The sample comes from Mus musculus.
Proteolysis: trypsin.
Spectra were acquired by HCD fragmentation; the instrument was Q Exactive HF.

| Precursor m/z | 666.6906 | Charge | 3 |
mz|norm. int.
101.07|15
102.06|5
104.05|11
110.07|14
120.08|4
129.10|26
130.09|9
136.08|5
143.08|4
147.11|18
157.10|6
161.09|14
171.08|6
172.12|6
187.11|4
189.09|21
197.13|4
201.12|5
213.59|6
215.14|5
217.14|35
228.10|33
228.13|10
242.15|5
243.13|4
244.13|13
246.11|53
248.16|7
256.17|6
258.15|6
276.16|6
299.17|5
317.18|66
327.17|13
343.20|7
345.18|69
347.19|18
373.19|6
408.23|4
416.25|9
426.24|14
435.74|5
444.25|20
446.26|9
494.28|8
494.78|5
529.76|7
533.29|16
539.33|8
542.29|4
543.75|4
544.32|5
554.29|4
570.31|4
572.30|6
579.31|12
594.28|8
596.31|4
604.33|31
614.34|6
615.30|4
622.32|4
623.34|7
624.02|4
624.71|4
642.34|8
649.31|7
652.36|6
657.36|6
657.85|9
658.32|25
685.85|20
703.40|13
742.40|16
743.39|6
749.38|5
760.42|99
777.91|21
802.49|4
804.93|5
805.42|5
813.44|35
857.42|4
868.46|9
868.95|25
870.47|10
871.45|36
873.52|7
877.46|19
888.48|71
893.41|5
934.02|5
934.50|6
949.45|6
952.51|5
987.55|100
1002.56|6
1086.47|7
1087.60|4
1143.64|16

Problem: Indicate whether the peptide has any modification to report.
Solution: No.

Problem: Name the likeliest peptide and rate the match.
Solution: MLQAALSGSHEASGEILRK
Probability correct: 99%

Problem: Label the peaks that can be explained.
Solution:
a2: 217.14
y16^2: 813.44
y1-H2O: 129.10
y17-NH3^2: 868.95
y15^2: 777.91
y13^2: 685.85
y17^2: 877.46
y1: 147.11
y14^2: 742.40
immonium Q: 101.07
immonium H: 110.07
immonium M: 104.05
y17-H2O^2: 868.46
y1-NH3: 130.09
y12^2: 642.34
y8: 873.52
b3: 373.19
y9: 1002.56
immonium E: 102.06
y16-NH3^2: 804.93
y10^2: 570.31
y7: 802.49
Likely co-fragmented peptide: TSGVVQGVASVAEK, 2+, precursor 666.36. Ions: b2 189.09, b3 246.11, y2 276.16, b4 345.18, y3 347.19, b5 444.25, y4 446.26, y5 533.29, b6 572.30, y6 604.33, y7 703.40, y8 760.42, y9 888.48, y10 987.55, y12 1143.64